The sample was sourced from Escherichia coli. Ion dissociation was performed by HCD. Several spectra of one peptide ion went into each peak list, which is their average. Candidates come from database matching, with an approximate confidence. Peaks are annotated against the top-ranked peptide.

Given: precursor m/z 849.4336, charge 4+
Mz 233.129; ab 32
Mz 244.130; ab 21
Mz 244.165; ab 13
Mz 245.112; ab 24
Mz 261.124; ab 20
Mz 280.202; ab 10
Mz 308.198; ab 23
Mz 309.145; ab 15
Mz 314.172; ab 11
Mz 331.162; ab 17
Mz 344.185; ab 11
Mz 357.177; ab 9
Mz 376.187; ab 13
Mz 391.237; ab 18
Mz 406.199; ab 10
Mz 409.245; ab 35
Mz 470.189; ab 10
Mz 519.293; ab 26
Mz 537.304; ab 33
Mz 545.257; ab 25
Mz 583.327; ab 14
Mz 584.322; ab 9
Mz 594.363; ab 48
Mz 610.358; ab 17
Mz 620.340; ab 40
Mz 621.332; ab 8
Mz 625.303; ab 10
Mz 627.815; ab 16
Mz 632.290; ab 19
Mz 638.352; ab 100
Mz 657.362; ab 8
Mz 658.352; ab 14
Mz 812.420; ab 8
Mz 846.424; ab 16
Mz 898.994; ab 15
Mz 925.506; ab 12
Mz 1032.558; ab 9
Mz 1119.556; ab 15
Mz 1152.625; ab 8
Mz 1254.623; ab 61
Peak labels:
y2	244.165
y4-NH3^2	261.124
b3	314.172
y5	625.303
y11^2	627.815
b6-H2O	657.362
y11	1254.623
Matches: {"VDVFLTPEN(+0.98)EVVINEINTLPGFTNISMYPK": "20%", "VDVFLTPENEVVIN(+0.98)EINTLPGFTNISMYPK": "20%", "VDVFLTPENEVVINEIN(+0.98)TLPGFTNISMYPK": "20%"}